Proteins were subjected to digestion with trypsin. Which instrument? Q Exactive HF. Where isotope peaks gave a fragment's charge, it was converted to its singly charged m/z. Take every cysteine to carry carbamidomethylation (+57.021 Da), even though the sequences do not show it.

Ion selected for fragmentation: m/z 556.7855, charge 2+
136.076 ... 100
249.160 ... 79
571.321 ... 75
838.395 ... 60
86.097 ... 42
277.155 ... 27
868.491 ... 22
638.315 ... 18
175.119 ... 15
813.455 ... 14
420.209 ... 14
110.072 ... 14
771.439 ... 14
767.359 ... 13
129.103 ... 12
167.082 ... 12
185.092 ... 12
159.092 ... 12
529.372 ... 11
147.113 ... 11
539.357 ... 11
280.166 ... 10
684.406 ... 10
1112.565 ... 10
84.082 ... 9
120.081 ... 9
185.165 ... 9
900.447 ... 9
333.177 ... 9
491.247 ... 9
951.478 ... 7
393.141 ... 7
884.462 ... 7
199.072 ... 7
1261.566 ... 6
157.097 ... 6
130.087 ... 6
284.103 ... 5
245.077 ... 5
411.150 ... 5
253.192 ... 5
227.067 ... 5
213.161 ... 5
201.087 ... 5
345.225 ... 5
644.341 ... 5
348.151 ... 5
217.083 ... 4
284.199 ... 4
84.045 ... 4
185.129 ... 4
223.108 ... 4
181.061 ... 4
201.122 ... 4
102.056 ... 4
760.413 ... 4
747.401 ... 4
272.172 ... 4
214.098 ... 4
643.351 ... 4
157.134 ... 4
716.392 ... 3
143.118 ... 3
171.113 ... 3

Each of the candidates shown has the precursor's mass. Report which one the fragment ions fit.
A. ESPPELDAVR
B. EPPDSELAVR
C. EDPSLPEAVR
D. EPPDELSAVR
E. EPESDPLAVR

C
Matched b and y fragment ions: 3 for A, 2 for B, 7 for C, 2 for D and 2 for E.

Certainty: very high
Peak annotations:
| m/z | ion |
|---|---|
| 571.321 | y5 |
| 86.097 | immonium L/I |
| 868.491 | y8 |
| 175.119 | y1 |
| 771.439 | y7 |
| 684.406 | y6 |
| 1112.565 | prec |
| 245.077 | b2 |
| 411.150 | b4-H2O |
| 227.067 | b2-H2O |
| 345.225 | y3 |
| 217.083 | a2 |
| 84.045 | immonium E-H2O |
| 102.056 | a1 |